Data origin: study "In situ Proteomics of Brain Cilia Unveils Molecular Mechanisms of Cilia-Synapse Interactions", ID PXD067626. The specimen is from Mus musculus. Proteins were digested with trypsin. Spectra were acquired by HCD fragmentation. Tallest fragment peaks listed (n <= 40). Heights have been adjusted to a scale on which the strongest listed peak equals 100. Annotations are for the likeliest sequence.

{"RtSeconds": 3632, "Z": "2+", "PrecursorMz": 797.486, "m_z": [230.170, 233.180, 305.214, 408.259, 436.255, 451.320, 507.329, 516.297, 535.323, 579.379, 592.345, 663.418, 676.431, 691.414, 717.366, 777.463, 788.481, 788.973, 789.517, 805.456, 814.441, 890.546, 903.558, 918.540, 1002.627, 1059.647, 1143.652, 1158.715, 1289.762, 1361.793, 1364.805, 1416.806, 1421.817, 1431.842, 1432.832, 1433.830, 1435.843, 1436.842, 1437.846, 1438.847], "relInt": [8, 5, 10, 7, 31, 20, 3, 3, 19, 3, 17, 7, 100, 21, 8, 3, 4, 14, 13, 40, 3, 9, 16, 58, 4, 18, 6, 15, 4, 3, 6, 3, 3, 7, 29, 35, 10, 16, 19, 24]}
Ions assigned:
451.320 → y1
579.379 → y2
676.431 → y3
789.517 → y4
903.558 → y5
1002.627 → y6
1059.647 → y7
1158.715 → y8
436.255 → b1
535.323 → b2
592.345 → b3
691.414 → b4
805.456 → b5
918.540 → b6
1143.652 → b8
408.259 → a1
507.329 → a2
663.418 → a4
777.463 → a5
890.546 → a6
788.481 → precursor-H2O++
788.973 → precursor-NH3++
305.214 → tag ion
Candidate peptides:
1) (tmtpro)-MVGVNLPQK(tmtpro) (99%)
Mods: a TMTpro tag on the N-terminus and a TMTpro tag on K9 | Formula: C59[13C]14H126N14[15N]4O18S | Bond coverage: 8 of 8 | Protein: Phosphoglycerate kinase 1 (Pgk1, P09411) | Location: 176-184 | Protein's organism: Mus musculus | Neutral mass: 1592.957 Da | Specificity: one end was not made by the enzyme | Residues whose order the peaks leave open: none